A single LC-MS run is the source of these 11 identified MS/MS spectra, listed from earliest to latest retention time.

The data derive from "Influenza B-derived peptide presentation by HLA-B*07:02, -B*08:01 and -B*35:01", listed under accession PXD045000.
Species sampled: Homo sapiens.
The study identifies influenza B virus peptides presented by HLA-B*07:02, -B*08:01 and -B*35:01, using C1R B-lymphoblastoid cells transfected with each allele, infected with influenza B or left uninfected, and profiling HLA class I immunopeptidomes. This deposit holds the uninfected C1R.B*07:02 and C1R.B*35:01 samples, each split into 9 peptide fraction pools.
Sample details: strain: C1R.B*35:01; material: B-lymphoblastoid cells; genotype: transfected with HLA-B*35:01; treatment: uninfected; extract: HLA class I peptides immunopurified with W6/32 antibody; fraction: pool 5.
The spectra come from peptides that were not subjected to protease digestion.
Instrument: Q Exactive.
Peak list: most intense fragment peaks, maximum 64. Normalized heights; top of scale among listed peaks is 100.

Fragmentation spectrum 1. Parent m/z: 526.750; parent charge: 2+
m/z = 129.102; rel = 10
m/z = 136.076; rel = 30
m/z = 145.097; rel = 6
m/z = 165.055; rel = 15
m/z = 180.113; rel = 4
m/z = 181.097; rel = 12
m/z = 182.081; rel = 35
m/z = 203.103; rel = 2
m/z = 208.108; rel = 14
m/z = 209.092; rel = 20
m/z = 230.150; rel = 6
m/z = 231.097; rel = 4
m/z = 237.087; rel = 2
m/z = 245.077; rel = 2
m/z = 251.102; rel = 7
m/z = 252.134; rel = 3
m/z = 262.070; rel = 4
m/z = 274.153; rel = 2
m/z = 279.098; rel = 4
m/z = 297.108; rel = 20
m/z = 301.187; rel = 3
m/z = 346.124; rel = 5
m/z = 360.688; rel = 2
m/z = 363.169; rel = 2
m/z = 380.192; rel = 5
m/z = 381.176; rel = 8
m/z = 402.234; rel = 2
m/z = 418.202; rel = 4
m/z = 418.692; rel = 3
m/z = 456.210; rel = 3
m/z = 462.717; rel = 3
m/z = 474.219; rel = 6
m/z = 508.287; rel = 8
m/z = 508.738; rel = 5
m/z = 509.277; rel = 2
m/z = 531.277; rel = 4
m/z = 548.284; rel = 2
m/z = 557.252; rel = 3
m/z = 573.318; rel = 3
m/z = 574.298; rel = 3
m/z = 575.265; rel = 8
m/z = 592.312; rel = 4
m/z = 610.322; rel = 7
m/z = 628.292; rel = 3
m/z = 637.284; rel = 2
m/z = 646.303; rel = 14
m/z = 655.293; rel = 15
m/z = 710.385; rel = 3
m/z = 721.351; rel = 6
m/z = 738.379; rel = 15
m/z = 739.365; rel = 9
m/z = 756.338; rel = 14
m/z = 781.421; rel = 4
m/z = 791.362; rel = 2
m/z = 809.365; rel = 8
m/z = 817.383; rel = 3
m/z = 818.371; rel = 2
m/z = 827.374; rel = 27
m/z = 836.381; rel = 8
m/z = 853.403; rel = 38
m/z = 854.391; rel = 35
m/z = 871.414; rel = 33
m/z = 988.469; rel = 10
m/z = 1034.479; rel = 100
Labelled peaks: 182.081 is y1, 297.108 is y2, 655.293 is y5, 756.338 is y6, 827.374 is y7, 462.717 is y8(2+), 871.414 is b8, 279.098 is y2-H2O, 637.284 is y5-H2O, 809.365 is y7-H2O, 208.108 is b2-H2O, 209.092 is b2-NH3, 380.192 is b4-H2O, 381.176 is b4-NH3, 508.287 is b5-H2O, 509.277 is b5-NH3, 610.322 is b6-NH3, 738.379 is b7-H2O, 739.365 is b7-NH3, 853.403 is b8-H2O, 854.391 is b8-NH3, 203.103 is internal TE-CO, 230.150 is internal TK, 231.097 is internal TE, 245.077 is internal ED, 301.187 is internal ATK, 346.124 is internal TED, 402.234 is internal ATKT, 474.219 is internal KTED, 136.076 is Y immonium
ID: QPATKTEDY - almost certain
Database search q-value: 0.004

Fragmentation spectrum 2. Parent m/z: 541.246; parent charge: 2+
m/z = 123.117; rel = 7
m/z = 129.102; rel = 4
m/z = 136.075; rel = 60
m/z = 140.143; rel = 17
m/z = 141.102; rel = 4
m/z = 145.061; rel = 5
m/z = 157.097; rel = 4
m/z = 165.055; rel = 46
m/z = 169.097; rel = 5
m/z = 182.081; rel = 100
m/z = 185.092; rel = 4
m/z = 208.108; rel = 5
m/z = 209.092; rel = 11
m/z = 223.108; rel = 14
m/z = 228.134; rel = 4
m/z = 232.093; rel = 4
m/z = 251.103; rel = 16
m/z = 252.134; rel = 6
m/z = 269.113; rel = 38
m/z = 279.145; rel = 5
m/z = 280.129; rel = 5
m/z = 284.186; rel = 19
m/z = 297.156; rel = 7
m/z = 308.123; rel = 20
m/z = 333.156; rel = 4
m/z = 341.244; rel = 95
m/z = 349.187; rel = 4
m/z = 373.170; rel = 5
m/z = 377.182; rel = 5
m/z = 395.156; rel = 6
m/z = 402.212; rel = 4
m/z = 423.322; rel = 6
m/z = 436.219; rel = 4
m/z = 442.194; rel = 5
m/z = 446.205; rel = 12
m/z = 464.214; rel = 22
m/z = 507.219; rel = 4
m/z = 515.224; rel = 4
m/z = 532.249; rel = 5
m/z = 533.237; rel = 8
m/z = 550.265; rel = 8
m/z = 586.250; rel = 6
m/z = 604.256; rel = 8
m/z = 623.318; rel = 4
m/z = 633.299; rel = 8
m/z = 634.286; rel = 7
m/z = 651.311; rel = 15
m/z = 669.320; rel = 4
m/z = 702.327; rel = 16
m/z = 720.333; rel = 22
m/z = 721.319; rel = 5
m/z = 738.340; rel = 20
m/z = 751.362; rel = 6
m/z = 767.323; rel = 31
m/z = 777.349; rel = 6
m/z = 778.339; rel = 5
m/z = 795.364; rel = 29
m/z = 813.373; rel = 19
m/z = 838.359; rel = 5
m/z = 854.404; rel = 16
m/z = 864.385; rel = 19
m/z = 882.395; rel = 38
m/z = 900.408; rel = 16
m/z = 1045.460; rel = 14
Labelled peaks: 182.081 is y1, 269.113 is y2, 297.156 is b3, 669.320 is b7, 813.373 is b9, 900.408 is b10, 251.103 is y2-H2O, 308.123 is y3-H2O, 395.156 is y4-H2O, 767.323 is y8-H2O, 838.359 is y9-H2O, 208.108 is b2-H2O, 209.092 is b2-NH3, 279.145 is b3-H2O, 280.129 is b3-NH3, 377.182 is b4-NH3, 464.214 is b5-NH3, 550.265 is b6-H2O, 651.311 is b7-H2O, 738.340 is b8-H2O, 795.364 is b9-H2O, 882.395 is b10-H2O, 141.102 is internal PA-CO, 145.061 is internal SG, 157.097 is internal PS-CO, 169.097 is internal PA, 185.092 is internal PS, 232.093 is internal SGS, 373.170 is internal PSST, 136.075 is Y immonium
ID: QPAPSSTSGSY - highly likely
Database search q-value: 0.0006

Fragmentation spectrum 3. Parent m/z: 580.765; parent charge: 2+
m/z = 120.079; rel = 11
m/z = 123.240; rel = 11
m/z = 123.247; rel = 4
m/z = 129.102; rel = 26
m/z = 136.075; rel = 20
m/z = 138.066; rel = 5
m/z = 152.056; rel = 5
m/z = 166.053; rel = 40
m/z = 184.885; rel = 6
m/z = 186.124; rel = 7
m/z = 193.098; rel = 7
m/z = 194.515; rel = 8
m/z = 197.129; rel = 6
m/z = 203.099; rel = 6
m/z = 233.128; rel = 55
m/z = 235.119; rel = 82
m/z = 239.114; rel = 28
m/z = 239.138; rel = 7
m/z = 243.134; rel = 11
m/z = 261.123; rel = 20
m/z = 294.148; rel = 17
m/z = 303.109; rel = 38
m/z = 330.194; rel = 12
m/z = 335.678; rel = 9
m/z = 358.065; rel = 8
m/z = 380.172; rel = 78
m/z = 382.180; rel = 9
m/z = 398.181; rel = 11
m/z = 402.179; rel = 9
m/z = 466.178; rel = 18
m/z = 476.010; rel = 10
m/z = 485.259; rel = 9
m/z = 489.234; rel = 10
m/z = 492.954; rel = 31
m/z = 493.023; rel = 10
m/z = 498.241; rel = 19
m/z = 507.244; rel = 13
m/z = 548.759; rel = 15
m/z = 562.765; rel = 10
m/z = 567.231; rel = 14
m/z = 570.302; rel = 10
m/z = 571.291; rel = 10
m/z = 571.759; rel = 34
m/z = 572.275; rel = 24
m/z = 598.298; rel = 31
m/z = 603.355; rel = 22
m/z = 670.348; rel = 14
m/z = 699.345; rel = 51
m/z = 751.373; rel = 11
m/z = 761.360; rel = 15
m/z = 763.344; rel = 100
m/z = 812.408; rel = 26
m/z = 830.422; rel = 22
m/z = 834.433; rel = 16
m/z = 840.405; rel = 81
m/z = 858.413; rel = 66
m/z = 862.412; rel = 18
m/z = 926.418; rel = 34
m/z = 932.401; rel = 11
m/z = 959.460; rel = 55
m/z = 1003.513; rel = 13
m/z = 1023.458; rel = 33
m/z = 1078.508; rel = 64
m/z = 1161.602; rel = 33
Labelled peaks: 166.053 is y1, 303.109 is y2, 466.178 is y3, 567.231 is y4, 763.344 is y6, 382.180 is y6(2+), 926.418 is y7, 1023.458 is y8, 235.119 is b2, 398.181 is b3, 858.413 is b7, 498.241 is b8(2+), 402.179 is y3-CH4SO, 699.345 is y6-CH4SO, 862.412 is y7-CH4SO, 959.460 is y8-CH4SO, 380.172 is b3-H2O, 239.114 is b4-H2O(2+), 840.405 is b7-H2O, 489.234 is b8-H2O(2+), 830.422 is a7, 571.759 is precursor-H2O(2+), 197.129 is internal PV, 233.128 is internal PY-CO, 261.123 is internal PY, 598.298 is internal PVTYH, 136.075 is Y immonium
ID: HPYPVTYHM[Oxidation] - almost certain
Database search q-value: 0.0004

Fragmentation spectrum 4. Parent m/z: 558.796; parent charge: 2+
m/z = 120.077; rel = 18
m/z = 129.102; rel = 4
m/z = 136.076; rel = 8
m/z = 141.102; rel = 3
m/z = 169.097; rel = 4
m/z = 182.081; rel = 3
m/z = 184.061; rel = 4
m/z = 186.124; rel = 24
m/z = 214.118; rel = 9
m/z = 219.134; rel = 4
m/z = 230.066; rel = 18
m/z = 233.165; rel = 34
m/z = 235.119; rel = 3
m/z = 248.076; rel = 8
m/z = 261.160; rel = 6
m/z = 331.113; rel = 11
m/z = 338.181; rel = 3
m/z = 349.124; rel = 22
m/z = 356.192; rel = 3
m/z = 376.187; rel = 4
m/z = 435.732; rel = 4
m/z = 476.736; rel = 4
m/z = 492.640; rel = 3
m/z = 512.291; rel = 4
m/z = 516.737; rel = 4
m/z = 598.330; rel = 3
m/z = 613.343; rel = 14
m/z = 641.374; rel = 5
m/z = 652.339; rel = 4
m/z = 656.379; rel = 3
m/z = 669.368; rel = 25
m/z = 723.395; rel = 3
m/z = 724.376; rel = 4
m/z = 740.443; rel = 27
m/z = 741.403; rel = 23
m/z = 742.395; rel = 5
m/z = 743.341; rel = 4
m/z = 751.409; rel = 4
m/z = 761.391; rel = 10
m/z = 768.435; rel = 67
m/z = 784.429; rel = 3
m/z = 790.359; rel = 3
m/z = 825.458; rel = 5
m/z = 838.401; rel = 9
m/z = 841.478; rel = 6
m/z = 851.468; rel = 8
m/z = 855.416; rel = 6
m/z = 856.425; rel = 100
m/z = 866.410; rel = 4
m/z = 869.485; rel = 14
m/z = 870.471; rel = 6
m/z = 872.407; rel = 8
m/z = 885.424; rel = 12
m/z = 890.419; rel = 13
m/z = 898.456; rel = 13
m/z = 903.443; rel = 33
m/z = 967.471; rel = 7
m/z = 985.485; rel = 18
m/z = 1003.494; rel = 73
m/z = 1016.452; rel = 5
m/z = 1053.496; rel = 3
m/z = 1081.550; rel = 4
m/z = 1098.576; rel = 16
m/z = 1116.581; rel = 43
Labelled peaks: 219.134 is y2, 356.192 is y3, 512.291 is y4, 613.343 is y5, 741.403 is y6, 856.425 is y7, 1003.494 is y8, 261.160 is b2, 376.187 is b3, 761.391 is b6, 898.456 is b7, 985.485 is b8, 338.181 is y3-H2O, 723.395 is y6-H2O, 724.376 is y6-NH3, 967.471 is b8-H2O, 233.165 is a2, 1116.581 is precursor
ID: LFDQTRHSL - almost certain
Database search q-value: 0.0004

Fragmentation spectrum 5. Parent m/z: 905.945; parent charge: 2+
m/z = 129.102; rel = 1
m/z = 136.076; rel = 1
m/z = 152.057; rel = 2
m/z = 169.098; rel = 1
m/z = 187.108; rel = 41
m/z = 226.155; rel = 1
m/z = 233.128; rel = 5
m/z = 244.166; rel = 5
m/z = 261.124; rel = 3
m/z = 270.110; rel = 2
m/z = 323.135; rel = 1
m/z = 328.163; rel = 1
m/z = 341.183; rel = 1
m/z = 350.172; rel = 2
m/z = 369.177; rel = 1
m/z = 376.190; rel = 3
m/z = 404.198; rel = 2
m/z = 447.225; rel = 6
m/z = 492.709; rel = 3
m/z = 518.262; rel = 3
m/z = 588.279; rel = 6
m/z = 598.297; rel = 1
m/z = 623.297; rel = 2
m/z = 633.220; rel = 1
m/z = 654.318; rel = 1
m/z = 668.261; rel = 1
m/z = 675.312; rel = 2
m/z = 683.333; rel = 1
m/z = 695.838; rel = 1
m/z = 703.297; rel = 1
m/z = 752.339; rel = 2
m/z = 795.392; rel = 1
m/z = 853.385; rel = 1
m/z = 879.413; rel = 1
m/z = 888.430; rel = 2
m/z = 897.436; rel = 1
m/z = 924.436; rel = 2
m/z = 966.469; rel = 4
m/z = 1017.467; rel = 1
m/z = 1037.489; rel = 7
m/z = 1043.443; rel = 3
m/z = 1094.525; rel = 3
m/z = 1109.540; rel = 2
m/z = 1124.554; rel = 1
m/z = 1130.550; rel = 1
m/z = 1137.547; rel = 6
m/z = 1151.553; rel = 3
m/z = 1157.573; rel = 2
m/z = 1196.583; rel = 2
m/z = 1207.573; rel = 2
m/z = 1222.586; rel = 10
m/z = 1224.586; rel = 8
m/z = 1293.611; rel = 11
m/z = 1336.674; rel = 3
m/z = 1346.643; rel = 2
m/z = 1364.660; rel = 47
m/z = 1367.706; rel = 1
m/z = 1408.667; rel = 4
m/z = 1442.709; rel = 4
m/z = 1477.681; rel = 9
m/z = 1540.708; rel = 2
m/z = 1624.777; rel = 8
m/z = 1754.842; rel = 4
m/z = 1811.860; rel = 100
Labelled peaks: 187.108 is y2, 350.172 is y3, 447.225 is y4, 518.262 is y5, 623.297 is b6, 752.339 is b7, 853.385 is b8, 966.469 is b9, 1094.525 is b11, 1151.553 is b12, 1222.586 is b13, 1293.611 is b14, 1364.660 is b15, 1624.777 is b17, 169.098 is y2-H2O, 654.318 is y14-H2O(2+), 1346.643 is b15-H2O, 1336.674 is a15, 897.436 is precursor-NH3(2+), 233.128 is internal PY-CO, 261.124 is internal PY, 136.076 is Y immonium
ID: GPPAYHETLAGGAAAPYPA - almost certain
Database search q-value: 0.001

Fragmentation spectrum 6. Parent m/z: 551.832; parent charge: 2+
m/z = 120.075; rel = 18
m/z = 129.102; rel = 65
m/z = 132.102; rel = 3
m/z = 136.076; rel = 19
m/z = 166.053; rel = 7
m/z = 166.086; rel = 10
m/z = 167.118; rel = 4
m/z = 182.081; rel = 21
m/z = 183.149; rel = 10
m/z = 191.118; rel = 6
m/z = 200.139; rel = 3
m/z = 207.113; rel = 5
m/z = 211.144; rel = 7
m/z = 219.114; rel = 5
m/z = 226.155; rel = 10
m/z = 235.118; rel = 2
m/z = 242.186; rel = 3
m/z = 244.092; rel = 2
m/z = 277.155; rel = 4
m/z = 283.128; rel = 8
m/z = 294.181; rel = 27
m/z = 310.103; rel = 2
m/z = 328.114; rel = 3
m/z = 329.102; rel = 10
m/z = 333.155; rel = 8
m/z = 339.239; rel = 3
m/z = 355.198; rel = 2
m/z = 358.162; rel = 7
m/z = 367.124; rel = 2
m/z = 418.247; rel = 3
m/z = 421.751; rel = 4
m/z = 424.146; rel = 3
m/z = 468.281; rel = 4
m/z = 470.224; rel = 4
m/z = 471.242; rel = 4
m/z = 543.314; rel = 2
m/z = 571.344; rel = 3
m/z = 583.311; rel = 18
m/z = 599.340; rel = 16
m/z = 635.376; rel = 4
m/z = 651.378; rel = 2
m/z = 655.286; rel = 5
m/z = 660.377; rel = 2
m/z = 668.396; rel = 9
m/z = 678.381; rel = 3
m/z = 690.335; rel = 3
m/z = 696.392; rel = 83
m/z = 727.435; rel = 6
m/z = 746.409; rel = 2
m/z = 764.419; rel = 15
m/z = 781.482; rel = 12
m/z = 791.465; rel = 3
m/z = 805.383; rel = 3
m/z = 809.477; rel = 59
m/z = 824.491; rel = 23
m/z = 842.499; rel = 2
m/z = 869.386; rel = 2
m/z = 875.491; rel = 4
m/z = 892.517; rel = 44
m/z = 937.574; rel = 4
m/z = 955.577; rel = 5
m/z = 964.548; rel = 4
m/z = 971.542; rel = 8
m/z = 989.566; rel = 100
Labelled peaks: 166.086 is y1, 294.181 is y2, 635.376 is y5, 764.419 is y6, 892.517 is y7, 989.566 is y8, 211.144 is b2, 339.239 is b3, 468.281 is b4, 583.311 is b5, 696.392 is b6, 809.477 is b7, 937.574 is b8, 277.155 is y2-NH3, 746.409 is y6-H2O, 875.491 is y7-NH3, 678.381 is b6-H2O, 791.465 is b7-H2O, 183.149 is a2, 668.396 is a6, 781.482 is a7, 543.314 is precursor-NH3(2+), 226.155 is internal PK, 242.186 is internal IK, 355.198 is internal PKE, 358.162 is internal EDL, 470.224 is internal PKED, 471.242 is internal EDLI
ID: LPKEDLIKF - almost certain
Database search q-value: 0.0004

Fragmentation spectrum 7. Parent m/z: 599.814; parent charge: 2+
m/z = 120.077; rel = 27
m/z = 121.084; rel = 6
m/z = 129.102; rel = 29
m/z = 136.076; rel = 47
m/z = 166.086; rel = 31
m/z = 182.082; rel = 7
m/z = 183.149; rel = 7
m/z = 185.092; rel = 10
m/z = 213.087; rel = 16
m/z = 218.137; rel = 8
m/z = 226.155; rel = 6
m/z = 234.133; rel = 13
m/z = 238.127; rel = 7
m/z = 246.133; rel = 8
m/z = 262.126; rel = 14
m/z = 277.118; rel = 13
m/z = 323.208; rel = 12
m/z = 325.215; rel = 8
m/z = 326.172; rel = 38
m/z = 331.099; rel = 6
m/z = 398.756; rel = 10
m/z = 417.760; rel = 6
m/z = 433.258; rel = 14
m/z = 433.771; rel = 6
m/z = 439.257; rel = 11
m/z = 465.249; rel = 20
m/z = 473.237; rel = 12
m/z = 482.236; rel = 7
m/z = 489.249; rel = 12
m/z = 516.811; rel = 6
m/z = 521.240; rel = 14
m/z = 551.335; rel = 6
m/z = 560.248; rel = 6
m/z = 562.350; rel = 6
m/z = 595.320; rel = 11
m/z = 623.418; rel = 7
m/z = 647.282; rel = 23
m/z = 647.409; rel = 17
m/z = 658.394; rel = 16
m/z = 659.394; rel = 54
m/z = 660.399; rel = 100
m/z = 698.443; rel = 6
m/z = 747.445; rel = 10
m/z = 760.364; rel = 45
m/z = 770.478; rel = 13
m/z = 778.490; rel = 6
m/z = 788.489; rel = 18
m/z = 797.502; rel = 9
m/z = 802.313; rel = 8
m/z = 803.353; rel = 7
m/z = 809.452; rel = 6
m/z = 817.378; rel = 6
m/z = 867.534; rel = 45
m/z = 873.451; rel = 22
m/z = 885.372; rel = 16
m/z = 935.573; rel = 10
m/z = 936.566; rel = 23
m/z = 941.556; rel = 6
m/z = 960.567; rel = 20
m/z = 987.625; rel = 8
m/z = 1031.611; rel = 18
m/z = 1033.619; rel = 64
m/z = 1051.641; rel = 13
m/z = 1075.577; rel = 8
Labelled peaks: 560.248 is y5, 647.282 is y6, 760.364 is y7, 873.451 is y8, 213.087 is b2, 326.172 is b3, 439.257 is b4, 809.452 is y8-CH4SO, 185.092 is a2
ID: DPLLLSGTHVM[Oxidation] - almost certain
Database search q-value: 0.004

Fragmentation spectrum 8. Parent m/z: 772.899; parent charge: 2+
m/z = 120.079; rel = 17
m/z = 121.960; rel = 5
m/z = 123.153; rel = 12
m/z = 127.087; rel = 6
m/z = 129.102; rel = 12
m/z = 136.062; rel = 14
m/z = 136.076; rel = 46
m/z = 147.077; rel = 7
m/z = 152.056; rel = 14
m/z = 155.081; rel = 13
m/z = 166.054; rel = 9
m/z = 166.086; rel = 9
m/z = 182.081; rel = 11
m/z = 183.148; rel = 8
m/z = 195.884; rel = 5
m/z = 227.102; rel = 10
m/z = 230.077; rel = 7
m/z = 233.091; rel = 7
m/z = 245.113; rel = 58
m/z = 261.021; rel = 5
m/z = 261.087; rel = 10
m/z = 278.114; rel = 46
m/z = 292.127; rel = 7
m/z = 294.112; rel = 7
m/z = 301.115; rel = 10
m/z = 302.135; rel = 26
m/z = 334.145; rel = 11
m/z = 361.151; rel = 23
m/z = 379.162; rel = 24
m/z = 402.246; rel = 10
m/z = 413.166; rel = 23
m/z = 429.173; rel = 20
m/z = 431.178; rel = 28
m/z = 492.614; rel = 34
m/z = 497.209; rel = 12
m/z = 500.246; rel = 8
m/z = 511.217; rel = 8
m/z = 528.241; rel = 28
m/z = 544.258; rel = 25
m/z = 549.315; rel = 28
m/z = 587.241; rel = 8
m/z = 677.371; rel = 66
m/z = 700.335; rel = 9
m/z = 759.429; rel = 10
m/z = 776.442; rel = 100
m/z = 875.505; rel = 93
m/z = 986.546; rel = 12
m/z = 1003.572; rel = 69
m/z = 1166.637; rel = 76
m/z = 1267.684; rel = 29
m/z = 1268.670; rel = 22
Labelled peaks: 402.246 is y3, 549.315 is y4, 677.371 is y5, 776.442 is y6, 875.505 is y7, 1003.572 is y8, 1166.637 is y9, 1267.684 is y10, 278.114 is b2, 379.162 is b3, 986.546 is y8-NH3, 261.087 is b2-NH3, 361.151 is b3-H2O, 292.127 is internal YQ, 120.079 is F immonium, 136.076 is Y immonium
ID: YNTYQVVQFNRL - almost certain
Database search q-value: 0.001

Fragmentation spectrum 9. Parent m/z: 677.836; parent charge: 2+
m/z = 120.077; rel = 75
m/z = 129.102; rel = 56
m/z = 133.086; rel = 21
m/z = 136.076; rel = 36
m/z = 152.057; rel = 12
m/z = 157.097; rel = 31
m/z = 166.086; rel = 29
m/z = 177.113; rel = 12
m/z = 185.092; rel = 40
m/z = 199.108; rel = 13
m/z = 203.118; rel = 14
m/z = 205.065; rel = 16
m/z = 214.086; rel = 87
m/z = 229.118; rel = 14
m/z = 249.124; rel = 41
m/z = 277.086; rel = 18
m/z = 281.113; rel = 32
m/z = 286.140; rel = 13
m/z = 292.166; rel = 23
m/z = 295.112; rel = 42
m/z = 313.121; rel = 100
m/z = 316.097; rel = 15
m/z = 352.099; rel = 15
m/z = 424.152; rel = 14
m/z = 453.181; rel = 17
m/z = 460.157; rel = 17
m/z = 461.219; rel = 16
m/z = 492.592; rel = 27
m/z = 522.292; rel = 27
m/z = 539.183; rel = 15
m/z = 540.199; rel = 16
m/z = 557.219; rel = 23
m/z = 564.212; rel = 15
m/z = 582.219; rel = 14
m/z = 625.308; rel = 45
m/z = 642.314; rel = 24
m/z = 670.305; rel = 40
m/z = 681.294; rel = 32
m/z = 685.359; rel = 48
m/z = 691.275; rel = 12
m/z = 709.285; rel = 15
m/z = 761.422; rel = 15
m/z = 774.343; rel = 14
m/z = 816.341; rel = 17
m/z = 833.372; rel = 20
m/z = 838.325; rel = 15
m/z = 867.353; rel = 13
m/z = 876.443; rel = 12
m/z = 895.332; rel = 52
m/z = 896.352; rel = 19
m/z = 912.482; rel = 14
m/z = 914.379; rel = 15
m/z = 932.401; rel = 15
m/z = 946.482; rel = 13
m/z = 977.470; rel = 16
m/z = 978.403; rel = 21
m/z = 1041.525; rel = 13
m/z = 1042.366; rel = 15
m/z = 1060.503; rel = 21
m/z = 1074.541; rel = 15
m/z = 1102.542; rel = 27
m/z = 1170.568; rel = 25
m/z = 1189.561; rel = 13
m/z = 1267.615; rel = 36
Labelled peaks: 166.086 is y1, 281.113 is y2, 522.292 is y4, 685.359 is y5, 912.482 is y7, 1041.525 is y8, 1170.568 is y9, 1267.615 is y10, 185.092 is b2, 557.219 is b5, 670.305 is b6, 833.372 is b7, 1074.541 is b9, 625.308 is y10-H2O(2+), 540.199 is b5-NH3, 816.341 is b7-NH3, 157.097 is a2, 286.140 is a3, 642.314 is a6, 136.076 is Y immonium
ID: SPEENIYKIDF - almost certain
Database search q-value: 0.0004

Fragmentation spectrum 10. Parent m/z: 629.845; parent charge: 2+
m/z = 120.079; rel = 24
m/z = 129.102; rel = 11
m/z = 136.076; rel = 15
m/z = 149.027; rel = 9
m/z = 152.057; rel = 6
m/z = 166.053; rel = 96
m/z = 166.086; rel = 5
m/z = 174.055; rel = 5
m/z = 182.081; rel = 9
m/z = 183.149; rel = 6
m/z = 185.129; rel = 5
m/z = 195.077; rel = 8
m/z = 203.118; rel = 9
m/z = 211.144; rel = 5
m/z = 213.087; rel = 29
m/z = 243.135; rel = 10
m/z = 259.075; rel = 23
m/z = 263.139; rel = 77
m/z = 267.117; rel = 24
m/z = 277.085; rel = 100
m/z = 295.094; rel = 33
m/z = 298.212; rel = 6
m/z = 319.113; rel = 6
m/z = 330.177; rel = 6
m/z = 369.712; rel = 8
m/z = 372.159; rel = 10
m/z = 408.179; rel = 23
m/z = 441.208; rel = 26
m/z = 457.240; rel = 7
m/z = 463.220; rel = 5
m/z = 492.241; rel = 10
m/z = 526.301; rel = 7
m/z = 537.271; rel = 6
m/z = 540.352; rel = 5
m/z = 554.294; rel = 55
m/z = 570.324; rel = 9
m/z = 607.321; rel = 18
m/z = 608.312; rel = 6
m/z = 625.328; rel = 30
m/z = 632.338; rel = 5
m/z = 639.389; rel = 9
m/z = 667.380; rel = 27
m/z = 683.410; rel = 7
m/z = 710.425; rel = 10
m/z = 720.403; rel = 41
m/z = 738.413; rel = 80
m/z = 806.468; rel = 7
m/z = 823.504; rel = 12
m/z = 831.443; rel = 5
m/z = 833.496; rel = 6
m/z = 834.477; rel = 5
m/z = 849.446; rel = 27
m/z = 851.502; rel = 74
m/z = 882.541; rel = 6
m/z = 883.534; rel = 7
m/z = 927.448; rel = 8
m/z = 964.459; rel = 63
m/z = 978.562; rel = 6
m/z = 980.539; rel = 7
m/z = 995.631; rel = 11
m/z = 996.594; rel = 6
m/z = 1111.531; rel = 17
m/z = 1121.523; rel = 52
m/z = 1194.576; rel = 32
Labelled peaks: 166.053 is y1, 295.094 is y2, 408.179 is y3, 211.144 is b2, 554.294 is b6, 667.380 is b7, 738.413 is b8, 851.502 is b9, 277.085 is y2-H2O, 537.271 is b6-NH3, 720.403 is b8-H2O, 833.496 is b9-H2O, 834.477 is b9-NH3, 183.149 is a2, 526.301 is a6, 823.504 is a9, 185.129 is internal IA, 243.135 is internal LE, 298.212 is internal IAL, 441.208 is internal PASGQ
ID: LPASGQIALLEM[Oxidation] - almost certain
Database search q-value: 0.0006

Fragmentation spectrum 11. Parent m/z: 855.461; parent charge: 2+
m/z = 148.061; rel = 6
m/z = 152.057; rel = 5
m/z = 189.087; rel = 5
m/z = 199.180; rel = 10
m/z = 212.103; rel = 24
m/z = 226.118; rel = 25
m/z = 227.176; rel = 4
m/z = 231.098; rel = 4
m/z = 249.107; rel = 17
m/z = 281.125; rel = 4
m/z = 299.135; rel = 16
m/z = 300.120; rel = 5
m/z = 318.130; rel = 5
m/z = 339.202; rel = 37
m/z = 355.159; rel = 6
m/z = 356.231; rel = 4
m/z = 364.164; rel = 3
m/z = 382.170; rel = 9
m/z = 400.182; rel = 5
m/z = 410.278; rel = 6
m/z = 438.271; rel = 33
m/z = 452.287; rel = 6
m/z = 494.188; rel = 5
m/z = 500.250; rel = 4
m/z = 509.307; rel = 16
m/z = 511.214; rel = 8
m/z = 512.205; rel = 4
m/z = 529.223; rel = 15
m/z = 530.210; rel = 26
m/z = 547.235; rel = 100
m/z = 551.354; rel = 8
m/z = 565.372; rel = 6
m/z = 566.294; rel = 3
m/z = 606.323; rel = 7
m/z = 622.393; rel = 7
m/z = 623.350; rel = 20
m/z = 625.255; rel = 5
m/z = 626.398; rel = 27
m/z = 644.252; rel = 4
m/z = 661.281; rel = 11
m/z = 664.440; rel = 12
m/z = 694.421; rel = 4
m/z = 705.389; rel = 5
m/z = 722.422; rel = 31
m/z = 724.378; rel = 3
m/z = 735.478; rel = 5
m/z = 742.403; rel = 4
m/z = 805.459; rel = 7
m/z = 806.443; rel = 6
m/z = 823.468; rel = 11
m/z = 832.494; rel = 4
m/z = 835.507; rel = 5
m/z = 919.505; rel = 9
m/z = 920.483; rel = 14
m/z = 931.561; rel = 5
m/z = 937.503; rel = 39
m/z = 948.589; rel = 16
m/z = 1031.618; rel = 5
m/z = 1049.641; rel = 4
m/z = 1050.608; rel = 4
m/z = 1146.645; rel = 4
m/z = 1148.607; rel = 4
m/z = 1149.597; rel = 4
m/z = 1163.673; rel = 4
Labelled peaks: 148.061 is y1, 249.107 is y2, 547.235 is y5, 661.281 is y6, 227.176 is b2, 452.287 is b4, 565.372 is b5, 664.440 is b6, 735.478 is b7, 948.589 is b9, 1049.641 is b10, 1163.673 is b11, 231.098 is y2-H2O, 318.130 is y3-H2O, 529.223 is y5-H2O, 530.210 is y5-NH3, 644.252 is y6-NH3, 832.494 is b8-NH3, 931.561 is b9-NH3, 1031.618 is b10-H2O, 1146.645 is b11-NH3, 199.180 is a2, 281.125 is internal PNS-H2O, 299.135 is internal PNS, 339.202 is internal IPQ, 400.182 is internal PNST, 438.271 is internal PQLV, 509.307 is internal PQLVA, 623.350 is internal PQLVAN
ID: LIPQLVANVTNPNSTE - almost certain
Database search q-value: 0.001